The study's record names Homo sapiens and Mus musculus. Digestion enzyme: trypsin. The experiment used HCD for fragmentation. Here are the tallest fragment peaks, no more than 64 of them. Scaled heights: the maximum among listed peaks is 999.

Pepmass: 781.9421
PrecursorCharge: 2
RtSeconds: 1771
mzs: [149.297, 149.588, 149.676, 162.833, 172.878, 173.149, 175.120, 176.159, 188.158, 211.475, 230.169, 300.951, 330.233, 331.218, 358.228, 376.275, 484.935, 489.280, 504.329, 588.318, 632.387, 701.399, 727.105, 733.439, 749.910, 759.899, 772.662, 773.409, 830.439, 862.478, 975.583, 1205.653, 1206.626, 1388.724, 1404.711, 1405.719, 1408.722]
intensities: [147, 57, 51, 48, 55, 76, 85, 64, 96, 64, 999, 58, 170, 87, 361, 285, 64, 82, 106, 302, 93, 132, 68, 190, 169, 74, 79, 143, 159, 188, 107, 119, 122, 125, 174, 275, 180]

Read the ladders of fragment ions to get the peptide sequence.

Precursor (2+) at m/z 781.9421: neutral mass 1561.870 Da.

y series, read from the C-terminus, beginning at water plus a proton (19.018):
y1 376.275: +357.257 = K(+229.16)
y2 504.329: +128.054 = Q
y3 632.387: +128.058 = Q
y4 733.439: +101.052 = T
y5 862.478: +129.039 = E
y 1205.653: +343.175 = an open gap
Mass difference, last y ion to MH+: 357.22 = Q with the terminal +229.16

b ladder (N-terminus first), start = proton (1.007):
b1 358.228: +357.221 = Q with the terminal +229.16
b3 588.318: +230.090 = possibly E + T, or M + V
b4 701.399: +113.081 = L/I
b5 830.439: +129.040 = E

Result: (+229.16)-Q<gap 230.090>LETQQK(+229.16), incomplete where a mass is shown. L is written for L/I.

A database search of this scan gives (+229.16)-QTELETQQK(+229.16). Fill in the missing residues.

Gap 230.090 -> TE (230.090)
The whole peptide comes to 1561.872 Da, against 1561.870 measured.

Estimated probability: 99%
Interpreted peaks: 230.17 (whole tag) | 330.23 (a1) | 358.23 (b1) | 376.28 (y1) | 504.33 (y2) | 588.32 (b3) | 632.39 (y3) | 701.40 (b4) | 733.44 (y4) | 830.44 (b5) | 862.48 (y5) | 1205.65 (y8)